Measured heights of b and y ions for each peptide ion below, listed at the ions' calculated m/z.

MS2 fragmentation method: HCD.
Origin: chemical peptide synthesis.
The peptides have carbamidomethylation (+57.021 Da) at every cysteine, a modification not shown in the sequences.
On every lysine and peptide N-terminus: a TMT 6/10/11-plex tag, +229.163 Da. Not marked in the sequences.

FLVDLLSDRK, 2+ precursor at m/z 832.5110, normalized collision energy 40
376.28,53 y1
377.24,100 b1
424.26,1 y5(2+)
480.81,26 y6(2+)
490.32,64 b2
532.38,79 y2
538.32,2 y7(2+)
589.39,26 b3
644.40,2 y9(2+)
644.88,5 b9(2+)
647.40,6 y3
704.42,97 b4
734.44,11 y4
817.50,26 b5
847.52,10 y5
930.59,16 b6
960.60,72 y6
1017.62,5 b7
1075.63,21 y7
1132.65,21 b8
1174.70,19 y8
1287.78,21 y9

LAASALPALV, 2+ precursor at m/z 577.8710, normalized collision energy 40
118.09,1 y1
231.17,17 y2
302.21,1 y3
343.25,9 b1
399.26,7 y4
414.29,9 b2
485.33,14 b3
572.36,36 b4
643.40,100 b5
756.48,80 b6
853.53,2 b7
924.57,8 b8

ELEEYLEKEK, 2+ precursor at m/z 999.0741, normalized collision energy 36
359.21,100 b1
376.28,84 y1
472.30,39 b2
505.32,25 y2
601.34,24 b3
730.38,35 b4
811.44,24 b9(2+)
819.97,32 y9(2+)
862.58,69 y3
893.45,28 b5
991.62,27 y4
1006.53,27 b6
1135.57,76 b7
1267.77,40 y6
1396.81,35 y7
1638.94,29 y9

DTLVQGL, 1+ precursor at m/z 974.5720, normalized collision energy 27
317.18,2 y3
345.20,14 b1
446.24,17 b2
559.33,57 b3
658.40,100 b4
786.46,68 b5
843.48,20 b6

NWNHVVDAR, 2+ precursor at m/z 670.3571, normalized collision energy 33
175.12,9 y1
246.16,100 y2
344.21,9 b1
361.18,3 y3
391.20,13 b4(2+)
440.73,6 b5(2+)
460.25,2 y4
490.27,3 b6(2+)
530.29,4 b2
547.78,7 b7(2+)
559.32,2 y5
583.30,2 b8(2+)
644.34,9 b3
696.38,4 y6
781.39,10 b4
810.42,3 y7
880.46,7 b5
979.53,3 b6
996.50,5 y8
1094.56,38 b7
1165.60,3 b8

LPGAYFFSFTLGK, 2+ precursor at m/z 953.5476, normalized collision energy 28
343.25,100 b1
376.28,6 y1
433.30,14 y2
440.31,3 b2
497.33,3 b3
546.38,8 y3
568.37,7 b4
647.43,12 y4
731.43,6 b5
782.42,30 y12(2+)
794.50,8 y5
878.50,5 b6
881.53,9 y6
1025.57,3 b7
1028.60,9 y7
1112.60,2 b8
1175.67,7 y8
1259.67,2 b9
1338.73,3 y9
1360.71,3 b10
1473.80,2 b11
1563.84,35 y12

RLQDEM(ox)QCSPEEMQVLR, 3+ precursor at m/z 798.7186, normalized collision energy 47
175.12,54 y1
193.64,10 b1(2+)
194.14,1 y3(2+)
250.18,3 b2(2+)
288.20,12 y2
314.21,12 b3(2+)
371.72,100 b4(2+)
386.27,14 b1
387.27,11 y3
436.25,35 b5(2+)
499.36,13 b2
509.76,2 b6(2+)
515.33,8 y4
573.79,2 b7(2+)
627.41,6 b3
646.37,20 y5
742.44,32 b4
775.41,17 y6
871.48,12 b5
904.46,9 y7
1001.51,20 y8
1088.54,4 y9
1248.57,2 y10

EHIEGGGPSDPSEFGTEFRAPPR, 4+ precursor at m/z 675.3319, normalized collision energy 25
175.12,1 y1
248.64,3 b2(2+)
272.17,1 y2
305.18,7 b3(2+)
369.70,33 b4(2+)
372.22,2 y6(2+)
398.21,8 b5(2+)
426.72,12 b6(2+)
455.24,27 b7(2+)
496.27,26 b2
497.58,10 y13(3+)
503.76,3 b8(2+)
547.28,8 b9(2+)
589.31,6 y10(2+)
597.29,27 y16(3+)
604.79,45 b10(2+)
609.36,13 b3
616.30,8 y17(3+)
635.30,2 y18(3+)
697.35,10 y12(2+)
735.02,9 y21(3+)
738.40,7 b4
745.87,100 y13(2+)
795.42,4 b5
803.39,13 y14(2+)
846.90,13 y15(2+)
852.44,7 b6
895.43,25 y16(2+)
909.46,16 b7
923.94,9 y17(2+)
952.45,9 y18(2+)
980.96,44 y19(2+)
1045.48,17 y20(2+)
1208.57,5 b10